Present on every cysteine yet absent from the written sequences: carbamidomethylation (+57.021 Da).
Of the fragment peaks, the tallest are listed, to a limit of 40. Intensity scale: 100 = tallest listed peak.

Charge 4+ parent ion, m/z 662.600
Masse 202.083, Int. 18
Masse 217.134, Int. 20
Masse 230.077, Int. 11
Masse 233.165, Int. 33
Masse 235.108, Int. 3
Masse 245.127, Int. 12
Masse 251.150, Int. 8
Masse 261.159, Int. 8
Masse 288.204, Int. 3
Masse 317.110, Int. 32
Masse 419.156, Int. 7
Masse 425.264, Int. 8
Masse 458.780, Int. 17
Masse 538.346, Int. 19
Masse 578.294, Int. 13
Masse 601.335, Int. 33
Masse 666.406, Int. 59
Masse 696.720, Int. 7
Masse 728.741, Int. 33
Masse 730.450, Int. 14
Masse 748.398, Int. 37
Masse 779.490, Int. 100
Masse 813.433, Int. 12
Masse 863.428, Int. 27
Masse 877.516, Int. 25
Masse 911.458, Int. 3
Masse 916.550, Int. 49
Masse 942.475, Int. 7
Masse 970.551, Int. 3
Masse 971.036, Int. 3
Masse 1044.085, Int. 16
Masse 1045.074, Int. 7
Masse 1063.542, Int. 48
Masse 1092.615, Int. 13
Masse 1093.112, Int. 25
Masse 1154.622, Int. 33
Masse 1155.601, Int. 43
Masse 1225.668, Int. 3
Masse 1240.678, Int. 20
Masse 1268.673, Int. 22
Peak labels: 288.204 (y2 +LR), 425.264 (y3 +H), 538.346 (y4 +L), 666.406 (y5 +Q), 779.490 (y6 +L), 916.550 (y7 +H), 458.780 (y7++), 970.551 (y16++), 1044.085 (y17++ +F), 1092.615 (y18++ +P), 728.741 (y18+++), 202.083 (b3 +SGG), 317.110 (b4 +D), 217.134 (int. FP-CO), 230.077 (int. GGD), 245.127 (int. FP), 251.150 (int. LH), 1093.112 (y18++ isotope)
Candidate: SGGDFPFLSRPDEVNLHLQLHLR 0.99
Formula: C119H183N35O34
Calculated mass: 2646.3667 Da
Share of listed intensity explained: 52%
Bond coverage: 11 of 22
Precursor neutral mass: 2646.371 Da
Order not fixed by the main ion series: S1-G3, L8-L16, L22-R23
Probably mixed in: FLSLDFPVTER [z=2] - 261.159 (b2), 601.335 (y5), 748.398 (y6), 863.428 (y7), 1063.542 (y9)

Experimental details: The analysed material came from Arabidopsis thaliana. Experimental condition: strain: Col-0; material: roots; treatment: naphthyl acetic acid; dose: 5 µM; time: 3 days after treatment (17 days growth); medium: 0.3x Murashige and Skoog, 1% sucrose, liquid; extract: anti-GFP co-immunoprecipitation of crosslinked microsomes. Digest: trypsin. Measurements were performed with Q Exactive as the instrument.